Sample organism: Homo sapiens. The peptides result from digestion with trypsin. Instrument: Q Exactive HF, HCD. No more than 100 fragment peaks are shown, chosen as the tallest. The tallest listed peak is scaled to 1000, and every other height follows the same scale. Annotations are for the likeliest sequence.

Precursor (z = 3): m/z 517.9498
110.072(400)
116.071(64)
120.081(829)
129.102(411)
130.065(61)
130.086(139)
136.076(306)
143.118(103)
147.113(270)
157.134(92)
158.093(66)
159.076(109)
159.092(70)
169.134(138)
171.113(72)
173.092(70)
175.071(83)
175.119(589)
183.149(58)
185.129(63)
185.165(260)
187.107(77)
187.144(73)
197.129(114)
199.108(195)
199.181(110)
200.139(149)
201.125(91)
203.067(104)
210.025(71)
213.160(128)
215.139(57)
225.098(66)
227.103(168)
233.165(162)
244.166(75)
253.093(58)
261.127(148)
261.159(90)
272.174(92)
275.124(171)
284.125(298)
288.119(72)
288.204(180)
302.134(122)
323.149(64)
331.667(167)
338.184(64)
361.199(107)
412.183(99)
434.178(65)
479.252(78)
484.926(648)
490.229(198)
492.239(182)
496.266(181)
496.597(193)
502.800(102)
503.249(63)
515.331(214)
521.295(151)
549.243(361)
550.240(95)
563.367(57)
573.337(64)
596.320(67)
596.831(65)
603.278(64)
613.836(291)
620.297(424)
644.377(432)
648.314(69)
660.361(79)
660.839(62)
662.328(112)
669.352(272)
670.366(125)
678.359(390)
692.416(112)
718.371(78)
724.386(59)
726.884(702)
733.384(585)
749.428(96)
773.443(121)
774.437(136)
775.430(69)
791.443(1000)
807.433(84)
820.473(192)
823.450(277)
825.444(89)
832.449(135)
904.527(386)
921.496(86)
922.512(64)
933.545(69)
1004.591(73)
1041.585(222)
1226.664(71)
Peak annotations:
m/z 175.119: y_1 +R
m/z 288.204: y_2 +L
m/z 515.331: y_4 +NL
m/z 644.377: y_5 +E
m/z 791.443: y_6 +F
m/z 904.527: y_7 +L
m/z 1041.585: y_8 +H
m/z 521.295: y_8 2+
m/z 1226.664: y_10 +GQ
m/z 613.836: y_10 2+
m/z 678.359: y_11 2+ +E
m/z 726.884: y_12 2+ +P
m/z 484.926: y_12 3+
m/z 197.129: b_2 +VP
m/z 648.314: b_6
m/z 158.093: y_1-NH3
m/z 669.352: y_11-H2O 2+
m/z 718.371: y_12-NH3 2+
m/z 169.134: a_2
m/z 284.125: int(PEG)
m/z 323.149: int(GQH)
m/z 412.183: int(PEGQ)
m/z 549.243: int(PEGQH)
m/z 662.328: int(PEGQHL)
m/z 110.072: imm(H)
m/z 120.081: imm(F)
Candidate: VPEGQHLFENLLR
How sure: near certain
Alternatives: none
Modified residues: none; Formula: C70H110N20O20; Theoretical neutral mass: 1550.8205 Da; Matched intensity: 47%; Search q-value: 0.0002; Organism: Homo sapiens; Residues whose order the peaks leave open: G4-Q5, N10-L11